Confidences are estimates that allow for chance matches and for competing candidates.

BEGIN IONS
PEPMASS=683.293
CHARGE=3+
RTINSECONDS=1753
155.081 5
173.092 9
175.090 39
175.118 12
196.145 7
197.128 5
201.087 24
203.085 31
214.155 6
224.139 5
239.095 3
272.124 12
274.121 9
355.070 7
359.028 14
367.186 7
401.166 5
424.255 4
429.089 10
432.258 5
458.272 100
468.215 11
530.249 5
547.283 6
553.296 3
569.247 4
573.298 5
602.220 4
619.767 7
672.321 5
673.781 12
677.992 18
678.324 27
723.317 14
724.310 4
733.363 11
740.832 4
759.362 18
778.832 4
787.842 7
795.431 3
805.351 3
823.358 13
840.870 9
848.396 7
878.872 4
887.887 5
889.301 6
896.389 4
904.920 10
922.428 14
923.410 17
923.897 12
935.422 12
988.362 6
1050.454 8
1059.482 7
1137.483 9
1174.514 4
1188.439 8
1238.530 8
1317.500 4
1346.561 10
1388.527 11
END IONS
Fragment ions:
ion	m/z
y1	175.118
y4	458.272
y5	573.298
y7	759.362
y8	922.428
y9	1059.482
y9(2+)	530.249
y10	1174.514
y12	1346.561
y13(2+)	723.317
y14(2+)	787.842
y15(2+)	823.358
y16(2+)	887.887
b2	203.085
b3	274.121
y14-H2O(2+)	778.832
y16-H2O(2+)	878.872
a2	175.090
internal AE-CO	173.092
internal AE	201.087
internal AEA	272.124
internal AEAE	401.166
Ranked matches:
- AMAEAEVGDDHYGEDPSVR (almost certain, 99%)
Theoretical neutral mass: 2046.8589 Da
Matched intensity: 51%
Bonds covered: 13 of 18
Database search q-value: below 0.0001
From protein: L-allo-threonine aldolase, PLP-dependent (itaE, Q0RTN8)
Position in protein: 11-29
Organism: Frankia alni
Measured neutral mass: 2046.857 Da
Residues the ladder does not order: A1-M2, G8-D9, G13-E14, P16-V18
Probably mixed in: QLKAEIETSDSDWDREK, charge 3, m/z 684.00; its peaks: y3 432.258, y4 547.283, y5 733.363, y7 935.422, y8 1050.454, y9 1137.483, y10 1238.530

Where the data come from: This sample is of Frankia alni ACN14a origin. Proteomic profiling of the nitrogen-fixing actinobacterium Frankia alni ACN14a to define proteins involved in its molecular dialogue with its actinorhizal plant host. The sample: strain: ACN14a. The peptides come from proteins digested with trypsin. The mass spectrometer used for acquisition was Q Exactive.